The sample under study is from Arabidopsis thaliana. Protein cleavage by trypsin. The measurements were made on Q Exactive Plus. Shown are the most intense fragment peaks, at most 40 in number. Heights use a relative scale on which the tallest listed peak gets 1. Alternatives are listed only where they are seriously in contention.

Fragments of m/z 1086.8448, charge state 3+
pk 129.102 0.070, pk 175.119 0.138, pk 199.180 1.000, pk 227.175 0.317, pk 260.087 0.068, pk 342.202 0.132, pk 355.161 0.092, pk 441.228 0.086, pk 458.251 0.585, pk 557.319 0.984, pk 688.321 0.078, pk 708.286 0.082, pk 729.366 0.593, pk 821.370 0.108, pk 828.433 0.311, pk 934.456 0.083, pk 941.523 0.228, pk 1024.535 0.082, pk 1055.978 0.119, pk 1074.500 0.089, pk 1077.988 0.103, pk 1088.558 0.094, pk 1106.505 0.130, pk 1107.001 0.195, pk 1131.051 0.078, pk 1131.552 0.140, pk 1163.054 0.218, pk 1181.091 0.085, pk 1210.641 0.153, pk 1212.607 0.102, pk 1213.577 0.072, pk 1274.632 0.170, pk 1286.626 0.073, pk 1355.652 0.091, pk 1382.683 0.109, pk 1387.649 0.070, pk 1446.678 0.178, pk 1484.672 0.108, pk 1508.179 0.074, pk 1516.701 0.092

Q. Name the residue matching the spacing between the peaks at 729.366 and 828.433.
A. The step is 99.067; valine (V) has residue mass 99.068 and matches it.

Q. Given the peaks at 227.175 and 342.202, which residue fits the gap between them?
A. That is a gap of 115.027, so it matches aspartate (D) (residue mass 115.027).

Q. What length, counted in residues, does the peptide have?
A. 28 residues in total.

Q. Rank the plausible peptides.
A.
1. LLDGSSDFVLTYEDKEGDWM(ox)LVGDVPWR, 0.99

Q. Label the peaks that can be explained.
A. y1 at 175.12, a2 at 199.18, b2 at 227.18, internal DGS at 260.09, b3 at 342.20, y3-17 at 441.23, y3 at 458.25, y4 at 557.32, b7 at 688.32, y6 at 729.37, y7 at 828.43, b9 at 934.46, y8 at 941.52, y17^2 at 1055.98, y18-64^2 at 1074.50, y9 at 1088.56, y18^2 at 1106.51, y18^2 isotope at 1107.00, y19-64^2 at 1131.05, y19-64^2 isotope at 1131.55, y19^2 at 1163.05, y10-64 at 1210.64, y10 at 1274.63, y12-64 at 1382.68, y12 at 1446.68, y26-17^2 at 1508.18, y26^2 at 1516.70

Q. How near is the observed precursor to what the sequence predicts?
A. Against the calculated m/z of 1086.8482, the error is -3.1 ppm.

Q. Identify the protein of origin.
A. Auxin-responsive protein IAA12 (IAA12, Q38830), residues 176 to 203; it is shared, with other genes numbering 3.

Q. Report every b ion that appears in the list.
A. b2, b3, b7 and b9.

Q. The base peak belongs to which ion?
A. Peak at m/z 199.180, assigned a2: the first 2 residues (LL), charge 1+, minus CO.